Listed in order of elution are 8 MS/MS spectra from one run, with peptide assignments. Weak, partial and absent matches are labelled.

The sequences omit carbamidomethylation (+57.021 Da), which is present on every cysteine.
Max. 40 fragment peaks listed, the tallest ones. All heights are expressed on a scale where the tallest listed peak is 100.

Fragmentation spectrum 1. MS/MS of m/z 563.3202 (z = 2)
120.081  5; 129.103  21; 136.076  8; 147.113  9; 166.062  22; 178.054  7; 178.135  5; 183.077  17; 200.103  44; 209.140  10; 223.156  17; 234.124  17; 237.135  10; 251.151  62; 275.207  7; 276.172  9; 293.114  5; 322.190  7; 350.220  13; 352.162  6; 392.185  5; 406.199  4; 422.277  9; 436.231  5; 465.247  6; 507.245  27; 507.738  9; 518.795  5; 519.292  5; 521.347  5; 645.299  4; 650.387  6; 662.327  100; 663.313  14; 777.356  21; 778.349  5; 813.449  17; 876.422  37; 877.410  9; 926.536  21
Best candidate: AQIYEVFKK
Estimated probability: 0.99
Formula: C54H84N12O14
Theoretical neutral mass: 1124.6230 Da
Intensity explained: 31%
Peaks accounted for: 200.10 -> b(2)+ | 129.10 -> y(1)-H2O+ | 926.54 -> y(7)+ | 183.08 -> b(2)-NH3+ | 813.45 -> y(6)+ | 422.28 -> y(3)+ | 147.11 -> y(1)+ | 136.08 -> Imm-Y | 275.21 -> y(2)+ | 650.39 -> y(5)+ | 521.35 -> y(4)+ | 519.29 -> y(8)-NH3++ | 120.08 -> Imm-F | 392.19 -> internal-YEV | 518.80 -> y(8)-H2O++ | 406.20 -> internal-IYE
Likely co-fragmented peptide: LHVDPENFR, 2+, precursor 563.79. Ions: 251.15 -> b(2)+ | 322.19 -> y(2)+ | 350.22 -> b(3)+ | 436.23 -> y(3)+ | 465.25 -> b(4)+ | 662.33 -> y(5)+ | 777.36 -> y(6)+ | 876.42 -> y(7)+

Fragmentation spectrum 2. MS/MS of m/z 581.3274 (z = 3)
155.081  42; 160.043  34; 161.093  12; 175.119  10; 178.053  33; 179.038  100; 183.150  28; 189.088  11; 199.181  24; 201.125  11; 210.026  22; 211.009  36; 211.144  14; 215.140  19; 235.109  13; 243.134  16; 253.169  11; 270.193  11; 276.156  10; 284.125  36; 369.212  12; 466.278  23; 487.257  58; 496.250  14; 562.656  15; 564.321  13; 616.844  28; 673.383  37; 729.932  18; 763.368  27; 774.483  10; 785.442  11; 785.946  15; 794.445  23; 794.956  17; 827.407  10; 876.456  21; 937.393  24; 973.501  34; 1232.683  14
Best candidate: GPEIITEEVKEEIKK
Estimated probability: 0.90
Formula: C77H132N18O27
Theoretical neutral mass: 1740.9509 Da
Intensity explained: 25%
Peaks accounted for: 155.08 -> b(2)+ | 673.38 -> y(11)++ | 284.13 -> b(3)+ | 616.84 -> y(10)++ | 794.45 -> y(13)++ | 729.93 -> y(12)++ | 785.95 -> y(13)-NH3++ | 1232.68 -> y(10)+ | 785.44 -> y(13)-H2O++ | 774.48 -> y(6)+

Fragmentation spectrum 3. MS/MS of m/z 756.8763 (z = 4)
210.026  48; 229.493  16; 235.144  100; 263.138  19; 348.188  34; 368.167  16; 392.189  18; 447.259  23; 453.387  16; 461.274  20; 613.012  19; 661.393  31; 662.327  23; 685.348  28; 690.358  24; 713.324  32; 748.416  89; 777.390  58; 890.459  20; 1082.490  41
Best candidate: YVELNVMDEKKPETEDENISSLINSK
Estimated probability: 0.90
Formula: C129H210N32O49S
Theoretical neutral mass: 3023.4645 Da
Intensity explained: 52%
Peaks accounted for: 235.14 -> a(2)+ | 748.42 -> y(7)+ | 1082.49 -> b(18)++ | 348.19 -> y(3)+ | 661.39 -> y(6)+ | 461.27 -> y(4)+ | 263.14 -> b(2)+ | 392.19 -> b(3)+

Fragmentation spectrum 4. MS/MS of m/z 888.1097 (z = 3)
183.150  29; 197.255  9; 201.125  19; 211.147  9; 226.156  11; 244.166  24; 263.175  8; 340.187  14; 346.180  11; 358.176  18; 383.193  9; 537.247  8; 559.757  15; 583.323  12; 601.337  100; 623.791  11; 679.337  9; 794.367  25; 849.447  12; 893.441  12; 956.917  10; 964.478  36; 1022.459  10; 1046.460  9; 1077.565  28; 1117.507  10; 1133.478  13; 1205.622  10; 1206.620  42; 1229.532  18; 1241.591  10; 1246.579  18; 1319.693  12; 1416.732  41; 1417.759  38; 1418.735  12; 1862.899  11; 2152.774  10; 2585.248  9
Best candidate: ISYNKDGPENQPIEIDFTPPYPK
Estimated probability: 0.90
Formula: C122H180N28O39
Theoretical neutral mass: 2661.2962 Da
Intensity explained: 60%
Peaks accounted for: 601.34 -> y(5)+ | 1206.62 -> y(10)+ | 1416.73 -> y(12)+ | 964.48 -> y(8)+ | 1077.57 -> y(9)+ | 244.17 -> y(2)+ | 201.13 -> b(2)+ | 1246.58 -> b(11)+ | 358.18 -> internal-NKD | 1229.53 -> b(11)-NH3+ | 559.76 -> b(10)++ | 340.19 -> internal-PIE | 1319.69 -> y(11)+ | 849.45 -> y(7)+ | 623.79 -> b(11)++ | 226.16 -> y(2)-H2O+ | 346.18 -> b(3)-H2O+

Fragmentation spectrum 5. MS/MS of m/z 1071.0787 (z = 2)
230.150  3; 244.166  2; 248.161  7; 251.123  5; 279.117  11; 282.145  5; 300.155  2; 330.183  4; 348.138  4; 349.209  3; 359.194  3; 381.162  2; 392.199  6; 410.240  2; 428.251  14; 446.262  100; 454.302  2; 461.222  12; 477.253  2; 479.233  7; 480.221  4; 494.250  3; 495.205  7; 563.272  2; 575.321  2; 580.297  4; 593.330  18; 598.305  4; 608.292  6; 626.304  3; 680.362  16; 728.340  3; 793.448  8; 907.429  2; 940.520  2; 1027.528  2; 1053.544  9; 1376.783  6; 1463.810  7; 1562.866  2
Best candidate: VTQSYVSPDISVTNPVPIPK
Estimated probability: 0.90
Formula: C97H157N23O31
Theoretical neutral mass: 2140.1416 Da
Intensity explained: 7%
Peaks accounted for: 1463.81 -> y(14)+ | 1376.78 -> y(13)+ | 1562.87 -> y(15)+ | 244.17 -> y(2)+ | 454.30 -> y(4)+

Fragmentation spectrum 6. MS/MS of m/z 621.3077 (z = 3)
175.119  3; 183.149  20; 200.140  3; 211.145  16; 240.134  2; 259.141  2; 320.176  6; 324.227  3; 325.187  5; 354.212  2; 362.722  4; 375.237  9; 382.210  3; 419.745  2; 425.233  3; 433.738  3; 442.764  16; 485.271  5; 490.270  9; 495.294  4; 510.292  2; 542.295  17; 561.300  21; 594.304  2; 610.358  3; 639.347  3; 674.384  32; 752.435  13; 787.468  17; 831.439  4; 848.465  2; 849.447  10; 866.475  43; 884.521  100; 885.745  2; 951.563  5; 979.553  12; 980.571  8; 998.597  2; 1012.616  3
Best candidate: QAHKCEELLNAQHQR
Estimated probability: 0.60
Peaks accounted for: 866.48 -> y(7)+ | 979.55 -> y(8)+ | 849.45 -> y(7)-NH3+ | 490.27 -> y(8)++ | 320.18 -> y(5)++ | 433.74 -> y(7)++ | 175.12 -> y(1)+ | 639.35 -> y(5)+

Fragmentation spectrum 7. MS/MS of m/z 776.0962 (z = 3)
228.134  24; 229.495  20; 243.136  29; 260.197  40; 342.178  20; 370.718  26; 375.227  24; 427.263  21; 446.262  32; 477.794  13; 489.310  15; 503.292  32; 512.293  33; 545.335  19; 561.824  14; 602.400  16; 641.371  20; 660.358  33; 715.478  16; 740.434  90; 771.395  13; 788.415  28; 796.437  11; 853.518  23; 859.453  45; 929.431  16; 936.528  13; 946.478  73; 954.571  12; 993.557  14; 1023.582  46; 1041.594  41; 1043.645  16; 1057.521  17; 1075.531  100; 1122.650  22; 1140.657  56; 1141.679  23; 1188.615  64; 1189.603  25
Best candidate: INNLNDDLEELNTLLLSVKR
Estimated probability: 0.90
Formula: C100H172N28O35
Theoretical neutral mass: 2325.2540 Da
Intensity explained: 9%
Peaks accounted for: 228.13 -> b(2)+ | 342.18 -> b(3)+ | 715.48 -> y(6)+ | 602.40 -> y(5)+ | 1043.65 -> y(9)+ | 489.31 -> y(4)+
Likely co-fragmented peptide: KIEGVNVLTSVIESAQDVADLK, 3+, precursor 776.76. Ions: 260.20 -> y(2)+ | 446.26 -> y(4)+ | 660.36 -> y(6)+ | 788.42 -> y(7)+ | 859.45 -> y(8)+ | 946.48 -> y(9)+ | 1041.59 -> b(10)+ | 1140.66 -> b(11)+

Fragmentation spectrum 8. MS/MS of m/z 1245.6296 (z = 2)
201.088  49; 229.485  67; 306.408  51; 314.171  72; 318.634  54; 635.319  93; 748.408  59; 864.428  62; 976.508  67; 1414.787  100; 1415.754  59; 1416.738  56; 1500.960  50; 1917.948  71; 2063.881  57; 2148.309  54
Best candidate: EALLFTGDNDPLDILDIGSACLK
Estimated probability: 0.90
Formula: C109H176N26O38S
Theoretical neutral mass: 2489.2360 Da
Intensity explained: 43%
Peaks accounted for: 1414.79 -> y(13)+ | 635.32 -> y(6)+ | 314.17 -> b(3)+ | 976.51 -> y(9)+ | 748.41 -> y(7)+ | 201.09 -> b(2)+

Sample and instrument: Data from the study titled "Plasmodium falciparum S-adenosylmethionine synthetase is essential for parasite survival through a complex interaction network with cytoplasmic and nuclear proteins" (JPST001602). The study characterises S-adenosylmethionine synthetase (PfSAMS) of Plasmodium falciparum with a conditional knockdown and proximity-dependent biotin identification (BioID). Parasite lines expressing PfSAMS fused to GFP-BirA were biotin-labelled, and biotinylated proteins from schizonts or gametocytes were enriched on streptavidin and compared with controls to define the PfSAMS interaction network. Sample conditions: organism: Plasmodium falciparum; strain: NF54; extract: streptavidin pull-down of biotinylated proteins; method: nanoLC-MS/MS Orbitrap Exploris 480 DDA positive mode. The protease used was trypsin. Fragmented using HCD.